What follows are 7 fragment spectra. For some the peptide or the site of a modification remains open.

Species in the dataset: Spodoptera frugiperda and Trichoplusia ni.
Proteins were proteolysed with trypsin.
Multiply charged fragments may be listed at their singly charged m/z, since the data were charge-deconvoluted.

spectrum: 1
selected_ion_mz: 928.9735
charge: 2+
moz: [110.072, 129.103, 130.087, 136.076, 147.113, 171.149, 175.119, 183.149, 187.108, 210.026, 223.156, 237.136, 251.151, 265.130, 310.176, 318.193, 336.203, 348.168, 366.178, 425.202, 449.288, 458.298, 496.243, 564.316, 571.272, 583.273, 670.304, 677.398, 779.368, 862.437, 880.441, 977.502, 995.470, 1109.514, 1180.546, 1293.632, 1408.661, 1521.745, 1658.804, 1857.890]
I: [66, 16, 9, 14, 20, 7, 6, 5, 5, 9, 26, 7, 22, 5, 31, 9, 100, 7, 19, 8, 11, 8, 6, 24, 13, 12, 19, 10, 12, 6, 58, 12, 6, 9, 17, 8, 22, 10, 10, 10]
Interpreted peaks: 147.113 is y1 | 310.176 is y2 | 425.202 is y3 | 496.243 is y4 | 583.273 is y5 | 670.304 is y6 | 880.441 is y8 | 995.470 is y9 | 1109.514 is y10 | 1180.546 is y11 | 1293.632 is y12 | 1408.661 is y13 | 1521.745 is y14 | 1658.804 is y15 | 336.203 is b3 | 449.288 is b4 | 564.316 is b5 | 677.398 is b6 | 977.502 is b9 | 129.103 is y1-H2O | 130.087 is y1-NH3 | 862.437 is y8-H2O | 318.193 is b3-H2O | 171.149 is a2 | 223.156 is internal-HI-CO | 237.136 is internal-VH | 251.151 is internal-HI | 366.178 is internal-HID | 571.272 is internal-PLSSAD | 110.072 is H immonium | 136.076 is Y immonium
Best hit: VVHIDIANDPLSSADYK (prob. 99%)
Chemical formula: C82H129N21O28
Theoretical neutral mass: 1855.9316 Da
Neutral mass: 1855.932 Da
Stretches of unproven order: P10-L11

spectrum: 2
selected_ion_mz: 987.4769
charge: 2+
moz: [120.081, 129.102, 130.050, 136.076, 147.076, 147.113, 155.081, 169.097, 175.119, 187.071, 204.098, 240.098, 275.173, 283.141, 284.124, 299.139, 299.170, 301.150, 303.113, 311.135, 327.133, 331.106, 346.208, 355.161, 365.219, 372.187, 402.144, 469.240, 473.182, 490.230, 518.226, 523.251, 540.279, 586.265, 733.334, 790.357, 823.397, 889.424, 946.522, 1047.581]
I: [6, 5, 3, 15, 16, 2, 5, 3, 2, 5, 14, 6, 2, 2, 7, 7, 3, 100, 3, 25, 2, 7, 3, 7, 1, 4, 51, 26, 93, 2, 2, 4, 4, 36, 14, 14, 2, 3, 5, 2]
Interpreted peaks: 147.076 is y1 | 204.098 is y2 | 301.150 is y3 | 372.187 is y4 | 469.240 is y5 | 540.279 is y6 | 823.397 is y9 | 331.106 is b3 | 402.144 is b4 | 473.182 is b5 | 586.265 is b6 | 733.334 is b7 | 790.357 is b8 | 889.424 is b9 | 130.050 is y1-NH3 | 187.071 is y2-NH3 | 283.141 is y3-H2O | 284.124 is y3-NH3 | 355.161 is y4-NH3 | 523.251 is y6-NH3 | 303.113 is a3 | 155.081 is internal-PG | 169.097 is internal-AP | 120.081 is F immonium | 136.076 is Y immonium
Best hit: [+27.9949]-AAC[+57.0215]AALFGVVYPDAAPAPGQ (prob. 90%)
Chemical formula: C89H132N22O27S
Theoretical neutral mass: 1972.9353 Da
Neutral mass: 1972.939 Da
Stretches of unproven order: A1-C3, V10-Y11, P12-A14

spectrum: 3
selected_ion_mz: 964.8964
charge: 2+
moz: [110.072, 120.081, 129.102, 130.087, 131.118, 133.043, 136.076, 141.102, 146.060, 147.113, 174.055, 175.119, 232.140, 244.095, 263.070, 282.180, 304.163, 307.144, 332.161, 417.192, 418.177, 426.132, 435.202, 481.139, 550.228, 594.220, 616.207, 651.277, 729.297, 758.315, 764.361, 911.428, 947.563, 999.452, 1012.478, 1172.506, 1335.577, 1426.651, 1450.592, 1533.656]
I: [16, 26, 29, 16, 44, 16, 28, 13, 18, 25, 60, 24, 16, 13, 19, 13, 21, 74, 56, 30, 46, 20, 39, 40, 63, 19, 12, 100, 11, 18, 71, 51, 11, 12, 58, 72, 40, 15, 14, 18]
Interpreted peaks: 147.113 is y1 | 307.144 is y2 | 435.202 is y3 | 550.228 is y4 | 651.277 is y5 | 764.361 is y6 | 911.428 is y7 | 1012.478 is y8 | 1172.506 is y9 | 1335.577 is y10 | 1450.592 is y11 | 332.161 is b2 | 594.220 is b4 | 129.102 is y1-H2O | 130.087 is y1-NH3 | 417.192 is y3-H2O | 418.177 is y3-NH3 | 304.163 is a2 | 244.095 is internal-DQ | 263.070 is internal-M[+15.9949]D | 426.132 is internal-M[+15.9949]DY | 481.139 is internal-W[+31.9898]M[+15.9949]D | 120.081 is F immonium | 133.043 is C(cam) immonium | 136.076 is Y immonium
Best hit: IW[+31.9898]M[+15.9949]DYC[+57.0215]TFLTDQC[+57.0215]K (prob. 90%)
Chemical formula: C83H121N19O28S3
Theoretical neutral mass: 1927.7791 Da
Neutral mass: 1927.778 Da
Stretches of unproven order: I1-W2

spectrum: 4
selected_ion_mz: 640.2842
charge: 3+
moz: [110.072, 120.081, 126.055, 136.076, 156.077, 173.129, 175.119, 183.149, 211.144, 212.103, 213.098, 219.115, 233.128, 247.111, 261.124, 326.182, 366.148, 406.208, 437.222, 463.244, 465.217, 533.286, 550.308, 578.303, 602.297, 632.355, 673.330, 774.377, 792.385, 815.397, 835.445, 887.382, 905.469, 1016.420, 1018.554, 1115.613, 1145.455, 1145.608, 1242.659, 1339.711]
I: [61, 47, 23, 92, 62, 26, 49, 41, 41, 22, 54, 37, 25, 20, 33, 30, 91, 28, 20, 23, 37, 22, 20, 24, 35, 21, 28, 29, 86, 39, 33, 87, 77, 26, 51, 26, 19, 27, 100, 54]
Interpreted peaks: 175.119 is y1 | 602.297 is y4 | 673.330 is y5 | 774.377 is y6 | 887.382 is b8 | 1016.420 is b9 | 173.129 is a2 | 136.076 is Y immonium
Best hit: VTYSGLLDEETAYTYR, carrying a calcium ion in place of two protons (+37.947 Da) at an undetermined site (prob. 40%)
Neutral mass: 1917.831 Da

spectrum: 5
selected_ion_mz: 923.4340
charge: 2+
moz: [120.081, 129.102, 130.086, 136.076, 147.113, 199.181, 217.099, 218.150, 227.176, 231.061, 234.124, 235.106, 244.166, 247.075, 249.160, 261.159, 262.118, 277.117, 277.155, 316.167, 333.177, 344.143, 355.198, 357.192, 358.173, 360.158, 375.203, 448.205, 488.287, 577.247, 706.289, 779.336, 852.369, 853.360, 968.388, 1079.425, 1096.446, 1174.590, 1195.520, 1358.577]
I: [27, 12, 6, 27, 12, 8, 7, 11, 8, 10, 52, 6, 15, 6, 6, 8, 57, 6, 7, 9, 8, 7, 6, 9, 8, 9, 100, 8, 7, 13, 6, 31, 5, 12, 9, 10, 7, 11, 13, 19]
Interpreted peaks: 147.113 is y1 | 218.150 is y2 | 333.177 is y3 | 448.205 is y4 | 577.247 is y5 | 706.289 is y6 | 853.360 is y7 | 968.388 is y8 | 1096.446 is y9 | 1195.520 is y10 | 1358.577 is y11 | 262.118 is b2 | 375.203 is b3 | 488.287 is b4 | 129.102 is y1-H2O | 130.086 is y1-NH3 | 1079.425 is y9-NH3 | 357.192 is b3-H2O | 358.173 is b3-NH3 | 234.124 is a2 | 199.181 is internal-LI-CO | 227.176 is internal-LI | 231.061 is internal-DD | 249.160 is internal-IY-CO | 261.159 is internal-FL | 277.117 is internal-FQ[+0.9840] | 277.155 is internal-IY | 120.081 is F immonium | 136.076 is Y immonium
Best hit: NFLIYVQDFQ[+0.9840]EDDAK (prob. 99%)
Chemical formula: C84H120N18O29
Theoretical neutral mass: 1844.8469 Da
Neutral mass: 1844.853 Da
Stretches of unproven order: N1-F2

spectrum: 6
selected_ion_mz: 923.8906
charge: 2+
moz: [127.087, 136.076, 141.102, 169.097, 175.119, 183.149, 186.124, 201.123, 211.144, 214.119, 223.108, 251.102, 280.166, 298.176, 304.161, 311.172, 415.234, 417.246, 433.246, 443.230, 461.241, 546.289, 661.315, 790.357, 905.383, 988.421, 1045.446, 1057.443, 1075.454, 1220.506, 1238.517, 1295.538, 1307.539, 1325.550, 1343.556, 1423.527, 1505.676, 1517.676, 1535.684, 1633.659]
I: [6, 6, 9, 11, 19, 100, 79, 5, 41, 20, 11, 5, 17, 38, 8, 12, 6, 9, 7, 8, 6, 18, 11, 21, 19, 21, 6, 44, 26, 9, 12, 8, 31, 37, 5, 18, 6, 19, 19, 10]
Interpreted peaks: 175.119 is y1 | 304.161 is y2 | 417.246 is y3 | 546.289 is y4 | 661.315 is y5 | 790.357 is y6 | 905.383 is y7 | 1423.527 is y11 | 1633.659 is y13 | 214.119 is b2 | 311.172 is b3 | 988.421 is y8-H3PO4 | 1075.454 is y9-H3PO4 | 1238.517 is y10-H3PO4 | 1325.550 is y11-H3PO4 | 1535.684 is y13-H3PO4 | 186.124 is a2 | 183.149 is internal-PI-CO | 201.123 is internal-IS | 211.144 is internal-PI | 223.108 is internal-SY-CO | 251.102 is internal-SY | 280.166 is internal-PIS-H2O | 298.176 is internal-PIS | 461.241 is internal-PISY | 136.076 is Y immonium
Best hit: NVPISYST[+79.9663]DEDEIER (prob. 75%); alternatively NVPISYS[+79.9663]TDEDEIER (prob. 20%)
Positional isomers that this scan does not fully resolve.
Neutral mass: 1845.767 Da

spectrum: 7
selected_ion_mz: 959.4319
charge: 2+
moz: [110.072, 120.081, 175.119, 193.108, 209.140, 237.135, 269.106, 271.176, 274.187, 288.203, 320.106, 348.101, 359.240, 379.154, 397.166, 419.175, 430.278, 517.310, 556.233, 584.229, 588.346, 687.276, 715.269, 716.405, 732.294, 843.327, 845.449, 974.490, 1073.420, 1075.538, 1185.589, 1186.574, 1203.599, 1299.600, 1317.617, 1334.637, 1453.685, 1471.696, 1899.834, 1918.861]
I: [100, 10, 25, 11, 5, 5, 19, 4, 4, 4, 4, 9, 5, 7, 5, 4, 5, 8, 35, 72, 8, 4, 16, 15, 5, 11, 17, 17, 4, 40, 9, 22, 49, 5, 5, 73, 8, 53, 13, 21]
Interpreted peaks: 175.119 is y1 | 288.203 is y2 | 359.240 is y3 | 430.278 is y4 | 517.310 is y5 | 588.346 is y6 | 716.405 is y7 | 845.449 is y8 | 974.490 is y9 | 1075.538 is y10 | 1203.599 is y11 | 1334.637 is y12 | 1471.696 is y13 | 348.101 is b3 | 584.229 is b5 | 715.269 is b6 | 843.327 is b7 | 1073.420 is b9 | 271.176 is y2-NH3 | 1185.589 is y11-H2O | 1186.574 is y11-NH3 | 1317.617 is y12-NH3 | 1453.685 is y13-H2O | 320.106 is a3 | 556.233 is a5 | 687.276 is a6 | 209.140 is internal-VH-CO | 237.135 is internal-VH | 269.106 is internal-HM | 397.166 is internal-HMQ | 110.072 is H immonium | 120.081 is F immonium
Best hit: C[+39.9949]GFVHMQTEEQASAAIR (prob. 70%)
Neutral mass: 1916.849 Da